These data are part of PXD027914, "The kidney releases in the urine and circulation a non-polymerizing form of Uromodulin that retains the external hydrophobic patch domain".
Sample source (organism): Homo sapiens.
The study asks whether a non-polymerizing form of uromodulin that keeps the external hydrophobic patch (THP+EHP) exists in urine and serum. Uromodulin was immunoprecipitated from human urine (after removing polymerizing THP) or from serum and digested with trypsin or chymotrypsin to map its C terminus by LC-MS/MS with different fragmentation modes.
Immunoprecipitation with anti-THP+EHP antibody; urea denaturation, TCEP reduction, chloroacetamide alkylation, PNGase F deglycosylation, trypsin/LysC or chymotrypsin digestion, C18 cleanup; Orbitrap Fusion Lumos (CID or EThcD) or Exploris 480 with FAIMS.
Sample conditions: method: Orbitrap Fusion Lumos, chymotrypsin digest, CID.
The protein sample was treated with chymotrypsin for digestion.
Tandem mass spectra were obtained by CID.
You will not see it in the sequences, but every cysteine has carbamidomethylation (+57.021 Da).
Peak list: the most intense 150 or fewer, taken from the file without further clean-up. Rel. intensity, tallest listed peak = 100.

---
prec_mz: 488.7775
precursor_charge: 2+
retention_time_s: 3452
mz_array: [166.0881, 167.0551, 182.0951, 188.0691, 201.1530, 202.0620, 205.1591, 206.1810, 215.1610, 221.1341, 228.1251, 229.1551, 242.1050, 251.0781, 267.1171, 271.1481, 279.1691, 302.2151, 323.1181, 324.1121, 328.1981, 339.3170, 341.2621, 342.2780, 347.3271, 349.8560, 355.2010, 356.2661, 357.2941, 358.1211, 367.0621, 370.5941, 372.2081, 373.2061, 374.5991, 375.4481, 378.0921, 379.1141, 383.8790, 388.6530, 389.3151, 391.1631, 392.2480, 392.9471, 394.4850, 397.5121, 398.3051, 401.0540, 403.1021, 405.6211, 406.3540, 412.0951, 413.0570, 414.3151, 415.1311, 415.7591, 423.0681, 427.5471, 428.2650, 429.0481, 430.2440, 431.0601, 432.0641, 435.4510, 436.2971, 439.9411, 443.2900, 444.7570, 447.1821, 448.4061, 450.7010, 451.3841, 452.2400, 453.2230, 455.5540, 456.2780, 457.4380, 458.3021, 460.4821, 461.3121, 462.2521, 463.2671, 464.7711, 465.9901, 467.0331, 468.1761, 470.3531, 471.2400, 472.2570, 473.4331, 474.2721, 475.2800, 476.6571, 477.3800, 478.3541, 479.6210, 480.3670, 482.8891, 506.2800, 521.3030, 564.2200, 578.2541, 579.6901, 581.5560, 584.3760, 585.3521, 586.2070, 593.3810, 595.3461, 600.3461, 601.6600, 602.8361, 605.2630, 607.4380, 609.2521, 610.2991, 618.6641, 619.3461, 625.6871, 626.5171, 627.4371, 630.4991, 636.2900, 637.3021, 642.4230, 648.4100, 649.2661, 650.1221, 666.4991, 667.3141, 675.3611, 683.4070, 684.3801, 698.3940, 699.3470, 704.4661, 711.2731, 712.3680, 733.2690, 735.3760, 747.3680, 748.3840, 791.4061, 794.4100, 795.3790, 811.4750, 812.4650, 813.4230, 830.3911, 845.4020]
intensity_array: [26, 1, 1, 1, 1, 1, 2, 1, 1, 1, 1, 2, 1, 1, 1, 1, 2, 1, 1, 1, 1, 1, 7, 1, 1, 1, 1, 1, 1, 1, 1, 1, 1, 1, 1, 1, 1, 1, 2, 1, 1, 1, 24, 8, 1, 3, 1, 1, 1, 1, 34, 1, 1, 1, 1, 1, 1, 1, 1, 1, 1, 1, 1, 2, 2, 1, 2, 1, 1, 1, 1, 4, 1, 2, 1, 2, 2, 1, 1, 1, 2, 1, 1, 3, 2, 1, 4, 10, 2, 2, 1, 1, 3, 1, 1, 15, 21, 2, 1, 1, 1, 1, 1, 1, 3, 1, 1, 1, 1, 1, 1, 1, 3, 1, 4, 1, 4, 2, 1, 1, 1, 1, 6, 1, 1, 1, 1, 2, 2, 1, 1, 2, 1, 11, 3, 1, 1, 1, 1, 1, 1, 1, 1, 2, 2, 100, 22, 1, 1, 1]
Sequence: KLVDQNIF
Certainty: 98%
Chemical formula: C45H73N11O13
Monoisotopic mass: 975.5389 Da
Precursor mass error: +1.6 ppm
Explained intensity: 40%
Backbone bonds with an ion: 5 of 7
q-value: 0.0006
Species: Homo sapiens
Peptide ends: one end was not made by the enzyme
Fragment assignments:
166.0881	y1+
279.1691	y2+
636.2900	y5+
735.3760	y6+
341.2621	b3+
456.2780	b4+
698.3940	b6+
811.4750	b7+
794.4100	b7-NH3+
637.3021	y5+ isotope
812.4650	b7+ isotope